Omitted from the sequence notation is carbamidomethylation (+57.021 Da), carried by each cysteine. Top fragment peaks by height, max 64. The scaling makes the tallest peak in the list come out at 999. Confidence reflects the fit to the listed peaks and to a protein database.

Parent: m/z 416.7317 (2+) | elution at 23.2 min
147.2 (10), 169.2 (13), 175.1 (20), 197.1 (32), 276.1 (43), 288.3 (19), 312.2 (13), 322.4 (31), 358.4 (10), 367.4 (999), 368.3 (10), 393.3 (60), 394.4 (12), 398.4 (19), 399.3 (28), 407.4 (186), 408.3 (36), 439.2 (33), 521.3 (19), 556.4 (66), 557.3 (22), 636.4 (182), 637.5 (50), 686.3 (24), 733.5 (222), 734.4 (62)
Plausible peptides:
- VPDGFVAK [confident]
Mods: none | Calculated mass: 831.4491 Da | Precursor mass error: -0.2 ppm | Bonds covered: 4 of 7 | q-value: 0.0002 | Observed mass: 831.449 Da
Peaks accounted for:
ion	m/z
y7++	367.4
y7	733.5
parent-H2O++	407.4
y6	636.4
y7 isotope	734.4
y6 isotope	637.5
b2	197.1
b7	686.3
b3	312.2

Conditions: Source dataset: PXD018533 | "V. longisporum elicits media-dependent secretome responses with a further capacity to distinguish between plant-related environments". Derived from Verticillium longisporum. The sample: strain: Vl43; material: culture supernatant (exoproteome); medium: simulated xylem medium; time: 4 days in test medium after 4 days pre-culture. Protease: trypsin. Mass spectrometer: LTQ Orbitrap Velos. Fragmentation method: CID. Fragment tolerance: 0.5 m/z.